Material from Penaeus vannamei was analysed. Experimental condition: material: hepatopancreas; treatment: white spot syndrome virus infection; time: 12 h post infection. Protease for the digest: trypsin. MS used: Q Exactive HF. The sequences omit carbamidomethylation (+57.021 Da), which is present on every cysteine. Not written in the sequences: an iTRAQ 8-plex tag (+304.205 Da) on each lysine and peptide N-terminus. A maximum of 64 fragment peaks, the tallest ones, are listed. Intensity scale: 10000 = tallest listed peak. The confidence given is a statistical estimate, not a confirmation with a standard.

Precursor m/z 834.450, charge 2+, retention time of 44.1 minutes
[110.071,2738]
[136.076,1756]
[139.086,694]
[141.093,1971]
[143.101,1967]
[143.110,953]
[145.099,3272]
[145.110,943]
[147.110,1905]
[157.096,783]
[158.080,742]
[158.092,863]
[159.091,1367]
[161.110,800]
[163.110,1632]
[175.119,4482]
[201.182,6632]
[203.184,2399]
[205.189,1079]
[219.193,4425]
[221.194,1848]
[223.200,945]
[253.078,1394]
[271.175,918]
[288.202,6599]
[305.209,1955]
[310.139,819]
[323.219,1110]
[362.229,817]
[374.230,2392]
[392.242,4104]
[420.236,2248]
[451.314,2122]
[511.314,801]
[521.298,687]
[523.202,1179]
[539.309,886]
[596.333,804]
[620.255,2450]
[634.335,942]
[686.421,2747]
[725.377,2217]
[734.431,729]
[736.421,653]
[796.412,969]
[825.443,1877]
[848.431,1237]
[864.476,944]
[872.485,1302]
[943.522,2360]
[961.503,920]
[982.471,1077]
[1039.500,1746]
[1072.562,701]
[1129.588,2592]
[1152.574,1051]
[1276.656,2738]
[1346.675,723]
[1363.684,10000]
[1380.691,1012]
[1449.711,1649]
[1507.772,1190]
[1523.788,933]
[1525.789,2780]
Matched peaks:
y1-17	158.092
y1	175.119
y2-17	271.175
y2	288.202
b1	392.242
a2	511.314
b2-18	521.298
b2	539.309
b3	596.333
y6	686.421
b4	725.377
b5	796.412
precursor-18^2	825.443
y8	872.485
y9	943.522
b7	982.471
b8	1039.500
y10	1072.562
y11	1129.588
b9	1152.574
y12	1276.656
b11	1380.691
Peptide call: SFGEAGEGLVELR
Confidence in the match: 0.99
Monoisotopic mass: 1666.8833 Da; Intensity explained: 35%; Order not shown by the fragments: G6-E7, V10-E11